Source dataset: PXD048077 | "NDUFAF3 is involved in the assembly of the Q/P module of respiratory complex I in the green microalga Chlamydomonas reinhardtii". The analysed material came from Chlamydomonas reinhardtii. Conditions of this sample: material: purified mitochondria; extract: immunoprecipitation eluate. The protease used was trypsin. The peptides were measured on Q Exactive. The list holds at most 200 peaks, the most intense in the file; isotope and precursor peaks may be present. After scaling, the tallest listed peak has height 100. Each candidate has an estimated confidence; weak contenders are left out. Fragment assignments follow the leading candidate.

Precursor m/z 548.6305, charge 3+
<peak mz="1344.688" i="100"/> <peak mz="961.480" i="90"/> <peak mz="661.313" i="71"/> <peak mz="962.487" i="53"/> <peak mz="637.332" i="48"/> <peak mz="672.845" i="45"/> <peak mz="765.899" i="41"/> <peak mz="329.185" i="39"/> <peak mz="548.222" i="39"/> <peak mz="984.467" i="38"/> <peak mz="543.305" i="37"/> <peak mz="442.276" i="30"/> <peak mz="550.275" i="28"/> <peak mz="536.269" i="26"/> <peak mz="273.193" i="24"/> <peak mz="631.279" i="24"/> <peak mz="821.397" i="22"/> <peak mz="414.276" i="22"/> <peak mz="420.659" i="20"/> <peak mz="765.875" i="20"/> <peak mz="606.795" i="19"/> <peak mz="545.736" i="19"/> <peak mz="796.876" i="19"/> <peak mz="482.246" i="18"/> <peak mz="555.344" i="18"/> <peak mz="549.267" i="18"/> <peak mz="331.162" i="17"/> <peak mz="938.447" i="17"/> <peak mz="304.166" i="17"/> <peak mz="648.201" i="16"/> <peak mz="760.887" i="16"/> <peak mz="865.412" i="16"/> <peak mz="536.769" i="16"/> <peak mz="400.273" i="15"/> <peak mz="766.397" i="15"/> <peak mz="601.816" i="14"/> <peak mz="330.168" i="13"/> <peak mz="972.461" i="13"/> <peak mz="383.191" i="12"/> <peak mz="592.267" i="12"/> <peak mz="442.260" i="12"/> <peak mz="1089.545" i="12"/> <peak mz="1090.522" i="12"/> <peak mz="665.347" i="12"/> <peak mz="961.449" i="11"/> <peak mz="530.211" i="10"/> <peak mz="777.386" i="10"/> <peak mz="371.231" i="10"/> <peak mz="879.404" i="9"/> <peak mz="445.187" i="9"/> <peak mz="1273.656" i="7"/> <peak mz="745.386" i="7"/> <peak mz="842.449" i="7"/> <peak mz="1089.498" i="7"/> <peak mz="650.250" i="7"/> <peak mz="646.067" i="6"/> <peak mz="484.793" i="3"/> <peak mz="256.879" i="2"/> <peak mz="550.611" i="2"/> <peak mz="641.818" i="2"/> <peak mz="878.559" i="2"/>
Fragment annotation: 400.273 = y3 +KPR, 777.386 = y6 +DDF, 961.480 = y8 +PS, 1089.545 = y9 +Q, 601.816 = y10²⁺ +L, 1273.656 = y11 +A, 637.332 = y11²⁺, 1344.688 = y12 +A, 672.845 = y12²⁺, 765.899 = y14²⁺ +SV, 371.231 = b4, 442.260 = b5 +A, 555.344 = b6 +L, 536.269 = y9-H2O²⁺, 329.185 = internal SVAA, 536.769 = y9-H2O²⁺ M+1, 766.397 = y14²⁺ M+1, 962.487 = y8 M+1
First choice: ISVAALQPSDDFKPR
Match confidence: high
Alternatives: none
Chemical formula: C73H118N20O23
Calculated monoisotopic mass: 1642.8679 Da
Precursor mass error: +1.1 ppm
Share of listed intensity explained: 44%
Bond coverage: 8 of 14
Taxon: Chlamydomonas reinhardtii
Precursor neutral mass: 1642.870 Da
Cleavage: one end was not made by the enzyme